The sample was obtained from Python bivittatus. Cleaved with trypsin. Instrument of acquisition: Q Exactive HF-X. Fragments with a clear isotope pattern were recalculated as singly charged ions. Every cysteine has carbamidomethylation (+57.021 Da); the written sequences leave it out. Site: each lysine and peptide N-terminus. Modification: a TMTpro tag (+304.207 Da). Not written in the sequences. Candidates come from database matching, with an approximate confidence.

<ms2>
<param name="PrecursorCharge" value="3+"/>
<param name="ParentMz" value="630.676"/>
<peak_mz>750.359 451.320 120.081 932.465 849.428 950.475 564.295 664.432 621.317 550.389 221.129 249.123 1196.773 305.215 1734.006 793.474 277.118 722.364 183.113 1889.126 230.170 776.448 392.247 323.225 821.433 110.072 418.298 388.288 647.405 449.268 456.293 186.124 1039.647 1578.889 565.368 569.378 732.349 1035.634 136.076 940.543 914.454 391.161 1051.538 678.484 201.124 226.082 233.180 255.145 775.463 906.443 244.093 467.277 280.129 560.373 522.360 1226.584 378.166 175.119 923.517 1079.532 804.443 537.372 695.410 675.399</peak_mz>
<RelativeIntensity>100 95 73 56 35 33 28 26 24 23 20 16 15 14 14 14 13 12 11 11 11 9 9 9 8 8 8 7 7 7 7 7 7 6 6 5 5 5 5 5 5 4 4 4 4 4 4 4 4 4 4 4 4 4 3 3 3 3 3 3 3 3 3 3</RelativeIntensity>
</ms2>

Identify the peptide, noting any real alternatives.
SGN(deam)GEVTFENVK
Probability correct: 99%

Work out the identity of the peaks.
* 120.08 = Imm-F
* 183.11 = VT-H2O internal
* 201.12 = VT internal
* 221.13 = TF-CO internal
* 226.08 = EN-H2O internal
* 244.09 = EN internal
* 249.12 = TF internal
* 277.12 = FE internal
* 305.22 = cleaved tag
* 378.17 = TFE internal
* 391.16 = FEN internal
* 392.25 = b1
* 449.27 = b2
* 451.32 = y1
* 550.39 = y2
* 564.30 = b3
* 621.32 = b4
* 647.41 = y3-NH3
* 664.43 = y3
* 722.36 = a5
* 732.35 = b5-H2O
* 750.36 = b5
* 775.46 = y4-H2O
* 776.45 = y4-NH3
* 793.47 = y4
* 821.43 = a6
* 849.43 = b6
* 923.52 = y5-NH3
* 932.47 = b7-H2O
* 940.54 = y5
* 950.48 = b7
* 1079.53 = b8-H2O
* 1226.58 = b9

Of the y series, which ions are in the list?
y1, y2, y3, y4 and y5.

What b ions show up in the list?
b1, b2, b3, b4, b5, b6, b7 and b9.

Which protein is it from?
Calcium-binding mitochondrial carrier protein Aralar1 (SLC25A12, A0A9F2QY69), residues 101 to 112.